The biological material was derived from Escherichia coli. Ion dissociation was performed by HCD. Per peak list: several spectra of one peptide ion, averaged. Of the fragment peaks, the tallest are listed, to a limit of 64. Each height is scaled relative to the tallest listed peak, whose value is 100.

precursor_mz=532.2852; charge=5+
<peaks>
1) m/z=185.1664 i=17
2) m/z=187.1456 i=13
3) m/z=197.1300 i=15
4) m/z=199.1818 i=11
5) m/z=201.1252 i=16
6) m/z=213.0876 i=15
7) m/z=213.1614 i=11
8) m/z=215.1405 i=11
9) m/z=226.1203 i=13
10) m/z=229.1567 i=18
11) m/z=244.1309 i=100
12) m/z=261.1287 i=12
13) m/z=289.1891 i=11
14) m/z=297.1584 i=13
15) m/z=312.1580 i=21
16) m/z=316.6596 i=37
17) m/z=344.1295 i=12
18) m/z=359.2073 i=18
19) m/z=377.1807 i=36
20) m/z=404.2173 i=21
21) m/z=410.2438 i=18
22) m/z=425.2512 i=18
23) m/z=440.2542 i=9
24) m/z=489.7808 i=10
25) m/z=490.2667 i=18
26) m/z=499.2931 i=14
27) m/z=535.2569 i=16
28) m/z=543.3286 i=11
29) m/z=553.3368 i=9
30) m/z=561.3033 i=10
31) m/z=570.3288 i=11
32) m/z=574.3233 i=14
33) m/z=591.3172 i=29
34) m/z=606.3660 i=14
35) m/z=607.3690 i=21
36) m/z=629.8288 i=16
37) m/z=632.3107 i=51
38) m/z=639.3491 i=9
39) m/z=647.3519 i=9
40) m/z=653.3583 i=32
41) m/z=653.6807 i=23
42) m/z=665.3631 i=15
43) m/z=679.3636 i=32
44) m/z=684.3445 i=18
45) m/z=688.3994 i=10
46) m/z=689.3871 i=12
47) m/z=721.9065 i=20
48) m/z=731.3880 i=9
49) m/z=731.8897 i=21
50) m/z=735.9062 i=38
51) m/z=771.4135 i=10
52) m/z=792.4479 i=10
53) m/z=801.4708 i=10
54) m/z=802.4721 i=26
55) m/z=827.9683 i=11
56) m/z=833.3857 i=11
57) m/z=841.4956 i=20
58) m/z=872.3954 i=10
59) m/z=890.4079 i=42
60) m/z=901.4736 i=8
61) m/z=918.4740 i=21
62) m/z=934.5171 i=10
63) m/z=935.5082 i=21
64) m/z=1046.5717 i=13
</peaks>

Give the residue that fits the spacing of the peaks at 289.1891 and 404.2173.
The two peaks differ by 115.0282; this matches aspartate (D), residue mass 115.0269.

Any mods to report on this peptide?
No reportable modification.

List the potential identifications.
KGAELANSFKPDVIIALGGGSPMDAAK, 0.99

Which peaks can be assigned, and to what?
{"y2-NH3": 201.13, "y3": 289.19, "internal PDV": 312.16, "y6^2+": 316.66, "internal PMD": 344.13, "y4": 404.22, "internal KPDV": 440.25, "b5": 499.29, "y5": 535.26, "b6": 570.33, "b12^2+": 629.83, "y6": 632.31, "b13^2+": 679.36, "b14^2+": 735.91, "b15^2+": 792.45, "b16^2+": 827.97, "y9": 833.39, "y10-H2O": 872.40, "y10": 890.41, "b9": 918.47, "b10": 1046.57}

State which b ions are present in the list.
b5, b6, b9, b10, b12, b13, b14, b15 and b16.

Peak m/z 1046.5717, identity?
The ion at m/z 1046.5717 is b10, corresponding to the first 10 residues (KGAELANSFK), charge 1+.